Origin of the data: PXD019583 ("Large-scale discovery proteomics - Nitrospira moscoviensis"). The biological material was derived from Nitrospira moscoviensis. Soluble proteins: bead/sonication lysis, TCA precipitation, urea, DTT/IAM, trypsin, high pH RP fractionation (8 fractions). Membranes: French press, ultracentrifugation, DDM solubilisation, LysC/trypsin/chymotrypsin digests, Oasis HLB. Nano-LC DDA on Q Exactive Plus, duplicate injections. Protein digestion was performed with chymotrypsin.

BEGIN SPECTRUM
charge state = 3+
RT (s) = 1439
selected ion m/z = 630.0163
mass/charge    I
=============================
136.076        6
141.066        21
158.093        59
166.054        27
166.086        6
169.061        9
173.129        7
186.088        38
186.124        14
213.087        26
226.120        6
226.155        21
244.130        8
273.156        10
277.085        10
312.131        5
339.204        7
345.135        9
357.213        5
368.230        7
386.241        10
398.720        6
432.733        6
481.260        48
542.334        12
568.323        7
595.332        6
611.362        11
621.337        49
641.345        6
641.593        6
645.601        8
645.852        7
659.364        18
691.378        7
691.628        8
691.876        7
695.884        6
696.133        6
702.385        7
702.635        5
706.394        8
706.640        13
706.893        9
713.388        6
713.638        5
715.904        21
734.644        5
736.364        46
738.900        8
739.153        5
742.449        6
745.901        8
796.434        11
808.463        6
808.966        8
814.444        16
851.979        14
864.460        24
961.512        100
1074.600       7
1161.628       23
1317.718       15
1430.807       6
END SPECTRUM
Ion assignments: 166.086 [y1 +F], 621.337 [y5], 736.364 [y6 +D], 864.460 [y7 +K], 432.733 [y7++], 961.512 [y8 +P], 481.260 [y8++], 1074.600 [y9 +L], 1161.628 [y10 +S], 1317.718 [y12 +GV], 659.364 [y12++], 1430.807 [y13 +L], 715.904 [y13++], 808.463 [y15++ +GK], 851.979 [y16++ +S], 186.088 [b2 +NA], 814.444 [b9], 706.893 [y13-H2O++], 169.061 [b2-NH3], 312.131 [b4-H2O], 796.434 [b9-H2O], 398.720 [b9-H2O++], 568.323 [b12-NH3++], 158.093 [a2], 186.124 [int(GK)], 226.155 [int(PK)], 244.130 [int(KD)], 273.156 [int(SGK)], 357.213 [int(LGVS)], 386.241 [int(SGKL)], 808.966 [y15++ isotope]
Proposed peptide: NASGKLGVSLPKDGRLEF
Confidence: very high
Modified residues: none | Formula: C83H138N24O26 | Calculated monoisotopic mass: 1887.0214 Da | Precursor error: +3.0 ppm | Intensity explained: 68% | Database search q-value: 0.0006 | From protein: Putative Vitamin B12 transporter BtuB (NITMOv2_1830, A0A0K2GBC1) | Position in protein: 233-250 | Residues the ladder does not order: N1-A2, G4-K5, G7-V8, G14-E17